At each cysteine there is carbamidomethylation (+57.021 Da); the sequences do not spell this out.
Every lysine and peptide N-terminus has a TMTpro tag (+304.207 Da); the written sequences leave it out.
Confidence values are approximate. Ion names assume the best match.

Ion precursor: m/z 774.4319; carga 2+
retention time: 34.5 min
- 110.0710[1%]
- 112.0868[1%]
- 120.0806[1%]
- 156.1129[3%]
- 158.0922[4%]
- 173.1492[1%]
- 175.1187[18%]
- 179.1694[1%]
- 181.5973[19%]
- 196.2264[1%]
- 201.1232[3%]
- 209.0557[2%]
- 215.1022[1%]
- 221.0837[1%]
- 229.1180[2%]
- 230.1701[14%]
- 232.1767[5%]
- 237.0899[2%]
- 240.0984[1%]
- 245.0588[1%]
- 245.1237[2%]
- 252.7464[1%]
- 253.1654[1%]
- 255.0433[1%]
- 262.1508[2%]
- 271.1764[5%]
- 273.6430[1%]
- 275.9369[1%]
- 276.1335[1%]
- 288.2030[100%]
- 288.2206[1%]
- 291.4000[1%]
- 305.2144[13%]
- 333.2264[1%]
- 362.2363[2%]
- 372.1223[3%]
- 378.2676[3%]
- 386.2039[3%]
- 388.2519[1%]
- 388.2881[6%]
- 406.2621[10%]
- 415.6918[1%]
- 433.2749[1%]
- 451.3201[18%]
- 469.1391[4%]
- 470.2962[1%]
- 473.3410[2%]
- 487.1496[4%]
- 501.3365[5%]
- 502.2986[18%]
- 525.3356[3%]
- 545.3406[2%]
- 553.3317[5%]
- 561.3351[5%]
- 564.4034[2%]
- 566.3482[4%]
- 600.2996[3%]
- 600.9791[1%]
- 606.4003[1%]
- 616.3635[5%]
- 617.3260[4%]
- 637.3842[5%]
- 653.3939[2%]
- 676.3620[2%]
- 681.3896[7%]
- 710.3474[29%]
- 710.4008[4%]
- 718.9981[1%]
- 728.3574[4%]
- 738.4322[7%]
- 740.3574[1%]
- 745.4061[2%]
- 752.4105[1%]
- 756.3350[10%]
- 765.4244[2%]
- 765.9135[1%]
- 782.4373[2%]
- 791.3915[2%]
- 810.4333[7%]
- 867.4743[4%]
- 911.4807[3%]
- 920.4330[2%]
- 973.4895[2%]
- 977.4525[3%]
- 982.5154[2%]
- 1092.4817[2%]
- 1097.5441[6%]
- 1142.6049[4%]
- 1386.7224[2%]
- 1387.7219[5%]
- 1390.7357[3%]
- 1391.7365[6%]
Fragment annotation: y1 +K = 451.3201, y2 +D = 566.3482, y3 +A = 637.3842, y4 +T = 738.4322, y5 +E = 867.4743, y7 +FQ = 1142.6049, b1 +T = 406.2621, b2 +F = 553.3317, b3 +Q = 681.3896, b4 +E = 810.4333, b5 +T = 911.4807, b6 +A = 982.5154, b7 +D = 1097.5441, a1 = 378.2676, a2 = 525.3356, a3 = 653.3939, a4 = 782.4373, precursor-H2O^2 = 765.4244, precursor-NH3^2 = 765.9135, immonium F = 120.0806, whole tag = 305.2144
Candidates, best first:
  TFQETADK | 0.99
Chemical formula: C56[13C]14H112N12[15N]4O22; Explained intensity: 23%; Backbone bonds with an ion: 7 of 7; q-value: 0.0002; Neutral mass: 1546.849 Da; Stretches of unproven order: none

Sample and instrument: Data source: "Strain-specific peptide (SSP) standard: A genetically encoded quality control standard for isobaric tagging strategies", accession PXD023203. Derived from Mus musculus. Conditions of this sample: material: liver; mixed channels: liver from 8 mouse strains (129S1/SvImJ, A/J, C57BL/6J, CAST/EiJ, NOD/ShiLtJ, NZO/HlLtJ, PWK/PhJ, WSB/EiJ). Digest: trypsin. MS2 spectra: HCD, acquired on Orbitrap Eclipse.